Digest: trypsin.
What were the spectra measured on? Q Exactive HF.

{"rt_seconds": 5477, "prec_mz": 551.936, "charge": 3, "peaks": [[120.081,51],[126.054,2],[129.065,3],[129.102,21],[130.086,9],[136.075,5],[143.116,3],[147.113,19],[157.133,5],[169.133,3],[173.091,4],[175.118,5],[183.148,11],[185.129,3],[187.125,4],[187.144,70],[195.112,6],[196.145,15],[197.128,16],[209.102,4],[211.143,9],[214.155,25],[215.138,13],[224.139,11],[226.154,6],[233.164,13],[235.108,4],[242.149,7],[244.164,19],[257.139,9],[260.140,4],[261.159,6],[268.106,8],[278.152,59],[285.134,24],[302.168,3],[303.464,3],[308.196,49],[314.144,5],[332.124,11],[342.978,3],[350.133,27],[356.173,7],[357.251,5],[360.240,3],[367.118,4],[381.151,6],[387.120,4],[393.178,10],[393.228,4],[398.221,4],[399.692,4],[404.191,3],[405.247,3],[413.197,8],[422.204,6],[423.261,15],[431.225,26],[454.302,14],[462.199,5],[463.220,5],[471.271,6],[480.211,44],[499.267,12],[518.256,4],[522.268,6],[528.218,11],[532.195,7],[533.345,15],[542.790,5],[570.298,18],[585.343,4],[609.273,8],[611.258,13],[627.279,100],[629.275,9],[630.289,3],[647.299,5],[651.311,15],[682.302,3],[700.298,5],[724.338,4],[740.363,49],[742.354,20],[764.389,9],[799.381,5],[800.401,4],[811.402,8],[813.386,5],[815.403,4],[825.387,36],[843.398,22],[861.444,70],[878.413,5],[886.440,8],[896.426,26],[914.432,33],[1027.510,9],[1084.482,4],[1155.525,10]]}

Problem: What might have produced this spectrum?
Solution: TIFHAGDTALFSDMK, 0.99

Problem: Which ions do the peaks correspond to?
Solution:
m/z 147.113: y1
m/z 278.152: y2
m/z 393.178: y3
m/z 480.211: y4
m/z 627.279: y5
m/z 314.144: y5++
m/z 740.363: y6
m/z 811.402: y7
m/z 1084.482: y10
m/z 1155.525: y11
m/z 518.256: y14+++
m/z 215.138: b2
m/z 499.267: b4
m/z 570.298: b5
m/z 742.354: b7
m/z 843.398: b8
m/z 422.204: b8++
m/z 914.432: b9
m/z 1027.510: b10
m/z 129.102: y1-H2O
m/z 130.086: y1-NH3
m/z 260.140: y2-H2O
m/z 462.199: y4-H2O
m/z 609.273: y5-H2O
m/z 197.128: b2-H2O
m/z 724.338: b7-H2O
m/z 825.387: b8-H2O
m/z 413.197: b8-H2O++
m/z 896.426: b9-H2O
m/z 187.144: a2
m/z 471.271: a4
m/z 815.403: a8
m/z 886.440: a9
m/z 129.065: AG internal
m/z 157.133: AL-CO internal
m/z 173.091: TA internal
m/z 185.129: AL internal
m/z 209.102: HA internal
m/z 233.164: IF-CO internal
m/z 235.108: FS internal
m/z 257.139: FH-CO internal
m/z 261.159: IF internal
m/z 285.134: FH internal
m/z 332.124: FSD-H2O internal
m/z 350.133: FSD internal
m/z 356.173: FHA internal
m/z 381.151: HAGD internal
m/z 463.220: LFSD internal
m/z 120.081: immonium F